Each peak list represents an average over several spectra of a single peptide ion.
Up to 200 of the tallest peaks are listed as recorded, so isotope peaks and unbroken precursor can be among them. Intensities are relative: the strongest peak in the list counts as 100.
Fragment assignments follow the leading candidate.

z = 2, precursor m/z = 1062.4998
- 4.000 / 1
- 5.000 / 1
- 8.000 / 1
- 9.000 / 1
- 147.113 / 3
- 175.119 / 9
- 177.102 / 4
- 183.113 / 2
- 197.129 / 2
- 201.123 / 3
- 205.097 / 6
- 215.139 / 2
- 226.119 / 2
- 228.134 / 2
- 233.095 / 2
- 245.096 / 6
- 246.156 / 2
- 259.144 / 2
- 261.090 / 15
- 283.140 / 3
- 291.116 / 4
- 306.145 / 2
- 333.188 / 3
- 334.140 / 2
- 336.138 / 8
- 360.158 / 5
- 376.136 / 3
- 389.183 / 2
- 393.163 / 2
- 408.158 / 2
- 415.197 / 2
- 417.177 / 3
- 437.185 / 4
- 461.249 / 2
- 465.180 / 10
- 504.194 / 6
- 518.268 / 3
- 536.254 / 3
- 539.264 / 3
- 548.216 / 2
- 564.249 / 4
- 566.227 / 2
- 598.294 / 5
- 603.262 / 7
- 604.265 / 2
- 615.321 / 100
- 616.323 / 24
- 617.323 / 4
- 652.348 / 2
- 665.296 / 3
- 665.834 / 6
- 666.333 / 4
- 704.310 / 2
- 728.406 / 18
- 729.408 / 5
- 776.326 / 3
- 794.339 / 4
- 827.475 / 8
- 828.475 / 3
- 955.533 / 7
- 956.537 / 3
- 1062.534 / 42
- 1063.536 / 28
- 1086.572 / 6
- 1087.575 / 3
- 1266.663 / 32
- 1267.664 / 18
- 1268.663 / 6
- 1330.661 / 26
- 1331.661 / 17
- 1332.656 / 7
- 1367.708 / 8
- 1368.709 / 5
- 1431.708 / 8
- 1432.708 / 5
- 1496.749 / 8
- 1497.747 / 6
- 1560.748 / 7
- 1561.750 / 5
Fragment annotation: 175.12 -> y1 | 246.16 -> y2 | 333.19 -> y3 | 461.25 -> y5 | 518.27 -> y6 | 615.32 -> y7 | 728.41 -> y8 | 827.48 -> y9 | 955.53 -> y10 | 1086.57 -> y11 | 1330.66 -> y13 | 665.83 -> y13^2 | 1431.71 -> y14 | 1560.75 -> y15 | 205.10 -> b2 | 336.14 -> b3 | 465.18 -> b4 | 564.25 -> b5 | 794.34 -> b7 | 598.29 -> y7-NH3 | 1266.66 -> y13-CH4SO | 1367.71 -> y14-CH4SO | 1496.75 -> y15-CH4SO | 776.33 -> b7-H2O | 177.10 -> a2 | 437.19 -> a4 | 536.25 -> a5 | 228.13 -> internal QV | 233.10 -> internal ME-CO | 245.10 -> internal PM[Oxidation] | 261.09 -> internal ME | 283.14 -> internal PGGA | 360.16 -> internal MEV | 376.14 -> internal PM[Oxidation]M | 408.16 -> internal FME | 504.19 -> internal PM[Oxidation]MQ | 603.26 -> internal PM[Oxidation]MQV | 604.27 -> internal PM[Oxidation]MQV isotope | 616.32 -> y7 isotope | 617.32 -> y7 2nd isotope | 666.33 -> y13^2 isotope | 729.41 -> y8 isotope | 828.48 -> y9 isotope | 956.54 -> y10 isotope | 1087.58 -> y11 isotope | 1267.66 -> y13-CH4SO isotope | 1268.66 -> y13-CH4SO 2nd isotope | 1331.66 -> y13 isotope | 1332.66 -> y13 2nd isotope | 1368.71 -> y14-CH4SO isotope | 1432.71 -> y14 isotope | 1497.75 -> y15-CH4SO isotope | 1561.75 -> y15 isotope
Likeliest peptide: GFMEVETPM[Oxidation]MQVIPGGASAR (prob. 95%)
Molecular formula: C90H146N24O29S3; Calculated monoisotopic mass: 2122.9850 Da; Matched intensity: 80%; Bonds covered: 16 of 19; From protein: Lysine--tRNA ligase, heat inducible (lysU, P0A8N5); Protein positions: 202-221; Order not fixed by the main ion series: G1-F2, P8-M9, G16-A17

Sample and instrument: Organism: Escherichia coli. Method used for fragmentation: HCD.